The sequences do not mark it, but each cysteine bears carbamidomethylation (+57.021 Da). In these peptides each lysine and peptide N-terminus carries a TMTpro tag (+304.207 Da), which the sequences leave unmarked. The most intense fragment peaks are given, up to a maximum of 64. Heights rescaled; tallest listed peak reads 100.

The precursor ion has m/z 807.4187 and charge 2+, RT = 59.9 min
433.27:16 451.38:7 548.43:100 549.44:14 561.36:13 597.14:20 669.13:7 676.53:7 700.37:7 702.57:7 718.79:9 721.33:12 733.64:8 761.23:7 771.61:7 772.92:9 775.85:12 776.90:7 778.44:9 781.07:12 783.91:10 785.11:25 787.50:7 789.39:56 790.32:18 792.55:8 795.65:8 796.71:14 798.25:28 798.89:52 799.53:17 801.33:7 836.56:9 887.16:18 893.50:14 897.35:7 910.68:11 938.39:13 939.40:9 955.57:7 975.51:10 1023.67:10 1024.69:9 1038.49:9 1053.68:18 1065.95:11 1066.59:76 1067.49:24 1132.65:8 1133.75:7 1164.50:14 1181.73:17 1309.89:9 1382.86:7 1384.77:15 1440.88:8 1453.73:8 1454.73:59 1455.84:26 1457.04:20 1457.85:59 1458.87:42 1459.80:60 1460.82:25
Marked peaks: 433.27 -> b(1)+ | 451.38 -> y(1)+ | 548.43 -> y(2)+ | 549.44 -> y(2)+ M+1 | 561.36 -> b(2)+ | 676.53 -> y(3)+ | 721.33 -> b(3)+ | 778.44 -> b(4)+ | 798.89 -> precursor-H2O++ | 836.56 -> y(4)+ | 893.50 -> y(5)+ | 938.39 -> b(5)+ | 939.40 -> b(5)+ M+1 | 1053.68 -> y(6)+ | 1066.59 -> b(6)+ | 1067.49 -> b(6)+ M+1 | 1181.73 -> y(7)+
First choice: QQCGCQPK
Confidence: high, 99%
Elemental formula: C54[13C]14H114N16[15N]4O20S2; Calculated mass: 1612.8311 Da; Bonds covered: 7 of 7; Protein match: Diacylglycerol kinase epsilon (DGKE, P52429); Residues: 143-150; Order not shown by the fragments: none

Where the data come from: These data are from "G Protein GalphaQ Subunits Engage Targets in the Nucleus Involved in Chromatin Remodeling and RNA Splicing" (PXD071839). Sample origin: Homo sapiens. The sample: strain: HEK293A; material: cells; extract: streptavidin pulldown of biotinylated proteins; multiplexed conditions: Galphaq(Q209L)-TurboID, Galphaq(wild type)-TurboID, TurboID-CaaX control. Digested with trypsin. Fragmentation was carried out by CID, with Orbitrap Fusion as the instrument. Fragment tolerance: 0.5 m/z.